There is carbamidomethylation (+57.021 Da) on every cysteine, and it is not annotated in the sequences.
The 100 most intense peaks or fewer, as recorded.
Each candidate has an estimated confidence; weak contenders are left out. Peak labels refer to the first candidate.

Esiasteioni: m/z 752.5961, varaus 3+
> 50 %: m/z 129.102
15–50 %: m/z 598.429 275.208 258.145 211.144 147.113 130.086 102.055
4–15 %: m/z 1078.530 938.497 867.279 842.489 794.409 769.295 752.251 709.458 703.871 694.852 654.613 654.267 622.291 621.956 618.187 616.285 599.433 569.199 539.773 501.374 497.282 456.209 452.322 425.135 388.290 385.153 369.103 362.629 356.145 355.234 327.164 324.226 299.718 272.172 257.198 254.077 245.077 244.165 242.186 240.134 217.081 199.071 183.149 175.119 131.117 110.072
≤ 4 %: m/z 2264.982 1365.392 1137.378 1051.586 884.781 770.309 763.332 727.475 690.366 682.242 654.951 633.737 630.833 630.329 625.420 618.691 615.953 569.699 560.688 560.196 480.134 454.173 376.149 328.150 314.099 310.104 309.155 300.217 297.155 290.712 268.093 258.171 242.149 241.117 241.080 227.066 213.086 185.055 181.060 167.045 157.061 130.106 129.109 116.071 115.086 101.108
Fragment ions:
- 101.108: a1
- 102.055: imm. E
- 129.102: y1-18
- 130.086: y1-17
- 130.106: y1-18 M+1
- 147.113: y1
- 240.134: b2-18
- 241.117: b2-17
- 257.198: y2-18
- 258.145: b2
- 275.208: y2
- 299.718: y5(2+)
- 300.217: y5(2+) M+1
- 324.226: internal PLI
- 327.164: b3-98
- 355.234: y6-18(2+)
- 388.290: y3
- 452.322: internal PLIK
- 456.209: b4-98
- 501.374: y4
- 598.429: y5
- 599.433: y5 M+1
- 709.458: y6-18
- 727.475: y6
- 842.489: y7
- 867.279: b7-98
Best candidate: KES[Phospho]ES[Phospho]EDS[Phospho]S[Phospho]DDEPLIKK
Reliability: very likely
Next best: none found
Mods: phosphorylation on S3, phosphorylation on S5, phosphorylation on S8 and phosphorylation on S9
Molecular formula: C79H134N20O48P4
Precursor mass error: +2.4 ppm
Intensity explained: 53%
Backbone bonds with an ion: 8 of 16
From protein: Protein DEK (DEK, P35659)
Protein's organism: Homo sapiens
Neutral mass: 2254.766 Da

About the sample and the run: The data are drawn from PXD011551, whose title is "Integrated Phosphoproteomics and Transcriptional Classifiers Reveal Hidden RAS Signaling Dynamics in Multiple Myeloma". Sampled organism(s): Homo sapiens. Sample details: health: multiple myeloma; strain: MM.1S; extract: phosphopeptide enrichment (Fe3+-IMAC). Digestion of the proteins employed trypsin. Fragmentation: HCD; instrument: Q Exactive Plus.